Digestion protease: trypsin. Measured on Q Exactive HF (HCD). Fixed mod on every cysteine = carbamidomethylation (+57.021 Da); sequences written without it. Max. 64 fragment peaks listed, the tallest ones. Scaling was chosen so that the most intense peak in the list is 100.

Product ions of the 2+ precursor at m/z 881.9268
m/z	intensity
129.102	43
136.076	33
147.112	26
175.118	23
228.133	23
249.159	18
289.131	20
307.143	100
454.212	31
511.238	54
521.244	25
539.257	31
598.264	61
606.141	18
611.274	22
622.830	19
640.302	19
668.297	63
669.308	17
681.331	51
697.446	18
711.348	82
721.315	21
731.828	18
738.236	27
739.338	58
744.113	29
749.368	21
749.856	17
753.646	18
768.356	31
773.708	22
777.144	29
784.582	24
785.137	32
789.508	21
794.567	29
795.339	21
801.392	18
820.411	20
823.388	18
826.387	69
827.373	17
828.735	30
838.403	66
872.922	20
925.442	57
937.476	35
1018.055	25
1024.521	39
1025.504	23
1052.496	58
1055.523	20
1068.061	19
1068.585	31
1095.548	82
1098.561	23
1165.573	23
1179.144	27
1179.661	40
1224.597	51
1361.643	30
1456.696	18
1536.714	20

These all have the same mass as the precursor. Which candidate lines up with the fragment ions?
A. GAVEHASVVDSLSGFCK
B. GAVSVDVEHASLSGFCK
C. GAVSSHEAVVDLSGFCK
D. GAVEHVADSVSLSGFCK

GAVSSHEAVVDLSGFCK, choice C. b and y ions matched: 11 for A, 11 for B, 23 for C and 11 for D.

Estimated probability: 0.99
Peak assignments: 307.143 (y2); 1095.548 (y10); 711.348 (y6); 826.387 (y7); 838.403 (b9); 668.297 (b7); 598.264 (y5); 1052.496 (b11); 739.338 (b8); 925.442 (y8); 511.238 (y4); 1224.597 (y11); 681.331 (y12(2+)); 129.102 (y1-H2O); 1024.521 (y9); 937.476 (b10); 454.212 (y3); 539.257 (b6); 768.356 (y14(2+)); 1361.643 (y12); 147.112 (y1); 521.244 (b6-H2O); 1165.573 (b12); 228.133 (b3); 721.315 (b8-H2O); 872.922 (precursor-H2O(2+)); 289.131 (y2-H2O); 820.411 (b9-H2O); 640.302 (a7); 1456.696 (b15)